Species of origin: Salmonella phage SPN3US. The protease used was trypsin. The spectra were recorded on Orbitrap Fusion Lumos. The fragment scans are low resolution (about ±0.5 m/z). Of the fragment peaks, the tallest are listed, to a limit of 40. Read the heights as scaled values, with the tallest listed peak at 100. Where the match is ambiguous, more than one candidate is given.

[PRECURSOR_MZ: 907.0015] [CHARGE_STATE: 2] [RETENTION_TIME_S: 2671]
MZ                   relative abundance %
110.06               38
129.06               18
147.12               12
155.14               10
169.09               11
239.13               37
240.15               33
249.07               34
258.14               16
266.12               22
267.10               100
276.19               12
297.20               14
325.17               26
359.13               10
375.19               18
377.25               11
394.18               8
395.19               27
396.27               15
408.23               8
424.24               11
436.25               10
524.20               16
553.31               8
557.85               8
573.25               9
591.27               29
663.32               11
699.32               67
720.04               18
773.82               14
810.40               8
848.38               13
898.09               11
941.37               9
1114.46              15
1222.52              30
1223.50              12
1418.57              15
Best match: HQ[+0.9840]KPVPALNQPGGIVEK
Est. probability: 98%
Chemical formula: C81H133N23O24
Monoisotopic mass: 1811.9894 Da
Bond coverage: 9 of 16
Neutral mass: 1811.988 Da
Stretches of unproven order: H1-Q2, P4-V5, P6-L8, N9-Q10, P11-G13
Identified fragments: {"b_2+": 267.10, "y_7+": 699.32, "a_2+": 239.13, "b_2-H2O+": 249.07, "y_12+": 1222.52, "b_5+": 591.27, "b_3+": 395.19, "y_1-H2O+": 129.06, "b_14++": 720.04, "y_3+": 375.19, "y_2-H2O+": 258.14, "b_10+": 1114.46, "y_15++": 773.82, "y_12+ isotope": 1223.50, "y_1+": 147.12, "y_2+": 276.19, "b_13++": 663.32, "p-H2O++": 898.09, "b_3-H2O+": 377.25, "y_9+": 941.37, "b_5-H2O+": 573.25, "y_8-NH3+": 810.40, "b_10++": 557.85}